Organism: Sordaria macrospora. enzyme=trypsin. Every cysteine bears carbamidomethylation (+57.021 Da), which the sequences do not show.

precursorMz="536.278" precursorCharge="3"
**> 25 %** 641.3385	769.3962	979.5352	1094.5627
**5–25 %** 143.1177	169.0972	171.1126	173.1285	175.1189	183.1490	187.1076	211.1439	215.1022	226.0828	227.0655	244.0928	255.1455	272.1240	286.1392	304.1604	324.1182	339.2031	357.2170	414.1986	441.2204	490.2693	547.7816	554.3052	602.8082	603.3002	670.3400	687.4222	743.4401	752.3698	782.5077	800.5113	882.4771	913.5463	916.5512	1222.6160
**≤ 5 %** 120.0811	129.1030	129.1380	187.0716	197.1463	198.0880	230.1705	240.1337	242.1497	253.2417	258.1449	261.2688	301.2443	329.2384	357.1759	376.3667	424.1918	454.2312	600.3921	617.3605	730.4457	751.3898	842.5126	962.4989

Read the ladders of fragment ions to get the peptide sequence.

The precursor appears at m/z 536.278 with charge 3+; its neutral mass is 1605.812 Da.

y-ion ladder, read starting at the C-terminus, from H2O plus a proton (19.018):
y1 175.1189: +156.1011 = R
y2 304.1604: +129.0415 = E
y3 441.2204: +137.0600 = H
y4 554.3052: +113.0848 = L/I
y5 641.3385: +87.0333 = S
y6 769.3962: +128.0577 = Q
y7 882.4771: +113.0809 = L/I
y8 979.5352: +97.0581 = P
y9 1094.5627: +115.0275 = D
y10 1222.6160: +128.0533 = Q
Delta (MH+ - last y): 384.20 = unidentified residues

b series read N-terminus first; origin at a proton (1.007):
b2 215.1022: +214.0949 = possibly D + V (order not shown)
b3 272.1240: +57.0218 = G

Given the precursor mass, the b ion at 272.1240 and the y ion at 1222.6160 break bonds that are 113.09 apart: L/I

What the steps support is [214.0949]GLQDPLQSLHER; they leave the rest open. L is written for L/I.

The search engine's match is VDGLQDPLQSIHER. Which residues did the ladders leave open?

VD weighs 214.095, for the gap of 214.0949.
The whole peptide comes to 1605.811 Da, against 1605.812 measured.

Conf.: very strong
Peak labels: int. GL-CO at 143.1177; int. GL at 171.1126; y1 at 175.1189; int. PL-CO at 183.1490; a2 at 187.1076; int. PL at 211.1439; b2 at 215.1022; int. LQ at 242.1497; int. QD at 244.0928; b3 at 272.1240; int. DGL at 286.1392; y2 at 304.1604; int. PLQ at 339.2031; int. LQD at 357.1759; int. DGLQ at 414.1986; y3-NH3 at 424.1918; y3 at 441.2204; int. LQDP at 454.2312; y8++ at 490.2693; y9++ at 547.7816; y4 at 554.3052; y10-H2O++ at 602.8082; y10-NH3++ at 603.3002; y5 at 641.3385; y6-H2O at 751.3898; y6-NH3 at 752.3698; y6 at 769.3962; y7 at 882.4771; y8-NH3 at 962.4989; y8 at 979.5352; y9 at 1094.5627; y10 at 1222.6160